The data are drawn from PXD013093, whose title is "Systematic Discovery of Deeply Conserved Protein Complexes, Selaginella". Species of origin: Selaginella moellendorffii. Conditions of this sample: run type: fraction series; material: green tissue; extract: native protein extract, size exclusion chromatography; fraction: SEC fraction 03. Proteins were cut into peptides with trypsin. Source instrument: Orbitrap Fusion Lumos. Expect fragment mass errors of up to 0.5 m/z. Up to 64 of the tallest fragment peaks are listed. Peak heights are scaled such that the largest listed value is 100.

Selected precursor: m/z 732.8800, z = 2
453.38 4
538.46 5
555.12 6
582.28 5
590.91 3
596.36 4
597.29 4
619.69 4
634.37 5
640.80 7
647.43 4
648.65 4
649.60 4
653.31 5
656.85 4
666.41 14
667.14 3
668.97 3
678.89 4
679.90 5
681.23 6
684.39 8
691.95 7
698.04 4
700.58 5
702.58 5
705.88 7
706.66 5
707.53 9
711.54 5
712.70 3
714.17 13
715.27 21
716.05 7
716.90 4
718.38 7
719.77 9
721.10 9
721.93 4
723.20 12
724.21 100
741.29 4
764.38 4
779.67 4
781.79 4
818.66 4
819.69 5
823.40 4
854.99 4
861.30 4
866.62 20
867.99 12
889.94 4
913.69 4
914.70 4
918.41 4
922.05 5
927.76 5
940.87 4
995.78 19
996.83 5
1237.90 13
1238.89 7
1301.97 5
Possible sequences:
#1 QVELESIQDYIK 99%
Mods: none
Calculated mass: 1463.7508 Da
Precursor mass error: -3.6 ppm
Share of listed intensity explained: 41%
Bonds covered: 6 of 11
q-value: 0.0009
Observed mass: 1463.745 Da
Order not fixed by the main ion series: Q1-V2, E3-L4, D9-K12
Explained peaks:
453.38 4 (b4-NH3)
538.46 5 (y4)
555.12 6 (?)
582.28 5 (b5-NH3)
590.91 3 (?)
596.36 4 (?)
597.29 4 (?)
619.69 4 (?)
634.37 5 (?)
640.80 7 (?)
647.43 4 (?)
648.65 4 (?)
649.60 4 (?)
653.31 5 (?)
656.85 4 (?)
666.41 14 (y5)
667.14 3 (?)
668.97 3 (?)
678.89 4 (?)
679.90 5 (?)
681.23 6 (?)
684.39 8 (?)
691.95 7 (?)
698.04 4 (?)
700.58 5 (?)
702.58 5 (?)
705.88 7 (?)
706.66 5 (?)
707.53 9 (?)
711.54 5 (?)
712.70 3 (?)
714.17 13 (?)
715.27 21 (?)
716.05 7 (?)
716.90 4 (?)
718.38 7 (?)
719.77 9 (?)
721.10 9 (?)
721.93 4 (?)
723.20 12 (?)
724.21 100 (prec-H2O 2+)
741.29 4 (?)
764.38 4 (?)
779.67 4 (y6)
781.79 4 (?)
818.66 4 (?)
819.69 5 (?)
823.40 4 (?)
854.99 4 (?)
861.30 4 (?)
866.62 20 (y7)
867.99 12 (?)
889.94 4 (?)
913.69 4 (?)
914.70 4 (?)
918.41 4 (?)
922.05 5 (?)
927.76 5 (b8)
940.87 4 (?)
995.78 19 (y8)
996.83 5 (y8 isotope)
1237.90 13 (y10)
1238.89 7 (y10 isotope)
1301.97 5 (?)